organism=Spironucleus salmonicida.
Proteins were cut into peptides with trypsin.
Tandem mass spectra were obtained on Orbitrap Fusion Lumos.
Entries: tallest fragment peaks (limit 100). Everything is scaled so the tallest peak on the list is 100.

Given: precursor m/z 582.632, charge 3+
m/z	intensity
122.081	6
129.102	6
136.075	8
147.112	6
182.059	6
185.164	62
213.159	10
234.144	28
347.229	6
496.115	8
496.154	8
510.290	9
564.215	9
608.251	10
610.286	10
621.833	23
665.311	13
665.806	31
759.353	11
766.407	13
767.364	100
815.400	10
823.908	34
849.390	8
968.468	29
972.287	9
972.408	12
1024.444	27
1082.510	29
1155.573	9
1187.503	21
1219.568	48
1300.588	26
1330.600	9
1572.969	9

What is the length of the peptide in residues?
It has 15 residues.

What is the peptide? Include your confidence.
VLSVQHNSDQQYISK 99%

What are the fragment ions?
129.102: y1-18, 136.075: immonium Y, 147.112: y1, 185.164: a2, 213.159: b2, 234.144: y2, 347.229: y3, 510.290: y4, 610.286: y10(2+), 665.311: y11-18(2+), 665.806: y11-17(2+), 766.407: y6, 767.364: y13(2+), 815.400: y14-17(2+), 823.908: y14(2+), 968.468: y8, 1082.510: y9, 1219.568: y10, 1330.600: y11-17

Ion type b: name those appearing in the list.
b2.

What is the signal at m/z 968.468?
What appears at m/z 968.468 is y8, namely the last 8 residues (SDQQYISK), charge 1+.